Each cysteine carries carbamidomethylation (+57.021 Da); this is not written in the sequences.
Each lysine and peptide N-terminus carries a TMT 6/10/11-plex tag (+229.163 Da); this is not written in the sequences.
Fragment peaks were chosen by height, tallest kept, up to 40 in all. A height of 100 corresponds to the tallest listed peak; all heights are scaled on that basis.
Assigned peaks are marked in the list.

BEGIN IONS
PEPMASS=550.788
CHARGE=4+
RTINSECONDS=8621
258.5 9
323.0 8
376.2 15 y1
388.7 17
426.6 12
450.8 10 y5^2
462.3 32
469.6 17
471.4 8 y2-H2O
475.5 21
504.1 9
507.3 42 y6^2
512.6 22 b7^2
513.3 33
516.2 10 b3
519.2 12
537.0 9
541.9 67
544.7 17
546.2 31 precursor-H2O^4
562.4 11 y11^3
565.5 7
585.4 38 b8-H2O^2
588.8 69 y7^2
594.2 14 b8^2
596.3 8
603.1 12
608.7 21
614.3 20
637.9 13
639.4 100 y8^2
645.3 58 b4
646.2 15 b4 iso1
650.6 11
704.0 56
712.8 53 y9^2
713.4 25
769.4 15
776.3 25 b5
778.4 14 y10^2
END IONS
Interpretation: SAQEMFTYICNHIK (0.99)
PTMs: only the fixed ones | Formula: C92[13C]8H156N22[15N]2O27S2 | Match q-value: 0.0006 | Protein: Nitric oxide synthase 3 (NOS3, P29474) | Precursor neutral mass: 2199.123 Da

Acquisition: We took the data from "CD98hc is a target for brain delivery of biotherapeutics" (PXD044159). Species sampled: Homo sapiens. Proteins were cut into peptides with trypsin. The fragmentation method was CID, and the measurements were made on Orbitrap Fusion. Fragment masses are of low resolution, good to about 0.5 m/z.